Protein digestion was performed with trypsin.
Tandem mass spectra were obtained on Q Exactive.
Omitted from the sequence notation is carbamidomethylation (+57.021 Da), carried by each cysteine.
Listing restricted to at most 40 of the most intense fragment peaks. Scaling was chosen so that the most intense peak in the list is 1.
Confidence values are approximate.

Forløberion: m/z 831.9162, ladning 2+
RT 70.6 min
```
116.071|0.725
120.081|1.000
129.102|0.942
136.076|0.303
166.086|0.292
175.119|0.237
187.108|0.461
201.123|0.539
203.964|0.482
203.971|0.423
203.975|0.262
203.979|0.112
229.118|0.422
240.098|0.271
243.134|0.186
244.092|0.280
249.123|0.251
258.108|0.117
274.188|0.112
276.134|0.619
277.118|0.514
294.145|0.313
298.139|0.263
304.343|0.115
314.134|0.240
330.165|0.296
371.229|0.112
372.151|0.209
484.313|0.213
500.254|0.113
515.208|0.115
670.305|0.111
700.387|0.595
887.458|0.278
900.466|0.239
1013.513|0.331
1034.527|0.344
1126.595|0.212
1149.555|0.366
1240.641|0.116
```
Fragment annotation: {"166.086": "y1", "294.145": "y2", "371.229": "b3", "484.313": "b4", "700.387": "b6", "1013.513": "b9", "1126.595": "b10", "1240.641": "b11", "276.134": "y2-H2O", "277.118": "y2-NH3", "314.134": "int(SEP)", "330.165": "int(EIS)", "372.151": "int(NEQ)", "670.305": "int(PSELNE)", "120.081": "Imm-F"}
Putative peptide: KIEISEPSELNEQF (99%)
Modified residues: none
Elemental formula: C73H115N17O27
Mass error: +1.8 ppm
Residues whose order the peaks leave open: K1-E3, S5-E6, P7-E9